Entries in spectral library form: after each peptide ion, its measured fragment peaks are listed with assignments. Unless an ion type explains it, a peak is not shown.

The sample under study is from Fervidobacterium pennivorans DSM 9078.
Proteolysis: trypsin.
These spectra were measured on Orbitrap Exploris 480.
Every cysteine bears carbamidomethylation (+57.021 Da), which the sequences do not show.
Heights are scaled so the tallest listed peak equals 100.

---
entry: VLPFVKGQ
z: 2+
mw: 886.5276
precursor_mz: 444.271
ions:
  338.194: 100  # y6++
  185.165: 91  # a2
  120.081: 84  # imm F
  578.329: 52  # y5
  332.192: 46  # y3
  431.261: 39  # y4
  675.380: 33  # y6
  213.159: 20  # b2
  344.197: 20  # internal PFV
  472.292: 8  # internal PFVK
  147.077: 7  # y1
  129.065: 5  # y1-H2O
Estimated confidence: very likely

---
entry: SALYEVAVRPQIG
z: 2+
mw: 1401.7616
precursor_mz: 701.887
ions:
  136.075: 100  # imm Y
  968.552: 22  # y9
  740.439: 21  # y7
  839.509: 19  # y8
  1131.615: 13  # y10
  272.160: 12  # b3
  570.335: 10  # y5
  159.076: 7  # b2
  669.404: 7  # y6
  348.192: 5  # internal ALY
  989.539: 4  # b9
  406.197: 3  # internal LYE
  546.254: 3  # b5-H2O
Estimated confidence: near certain

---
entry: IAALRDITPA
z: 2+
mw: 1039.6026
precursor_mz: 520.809
ions:
  187.108: 100  # y2
  854.510: 32  # b8
  826.513: 21  # a8
  856.491: 20  # y8
  836.499: 16  # b8-H2O
  157.133: 15  # a2
  185.128: 13  # b2
  927.524: 13  # y9
  640.378: 10  # b6
  753.461: 8  # b7
  725.466: 6  # a7
Estimated confidence: near certain

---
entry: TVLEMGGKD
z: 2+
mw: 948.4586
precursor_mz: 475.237
ions:
  173.128: 100  # a2
  749.348: 29  # y7
  201.123: 27  # b2
  507.222: 18  # y5
  376.182: 12  # y4
  186.124: 11  # internal GK
  636.265: 10  # y6
  185.164: 8  # internal VL-CO
  262.136: 6  # y2
  319.157: 5  # y3
  618.257: 5  # y6-H2O
  374.182: 4  # internal MGGK
  213.160: 3  # internal VL
  183.112: 2  # b2-H2O
  314.204: 2  # b3
Estimated confidence: near certain

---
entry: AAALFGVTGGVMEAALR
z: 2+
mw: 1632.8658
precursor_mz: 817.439
ions:
  1004.518: 100  # y10
  1160.608: 91  # y12
  214.118: 79  # b3
  1307.677: 58  # y13
  903.471: 47  # y9
  120.081: 35  # imm F
  1103.587: 23  # y11
  143.081: 21  # b2
  327.203: 18  # b4
  846.450: 18  # y8
  299.208: 17  # a4
  175.119: 16  # y1
  157.133: 12  # internal AL-CO
  690.360: 11  # y6
  430.279: 8  # y4
  256.165: 8  # internal AAL
  185.129: 7  # internal AL
  531.292: 7  # b6
  789.428: 7  # y7
  233.164: 6  # internal LF-CO
  205.097: 6  # internal FG
  201.123: 5  # internal VT
  332.197: 4  # internal ALF
  261.160: 4  # internal LF
Estimated confidence: near certain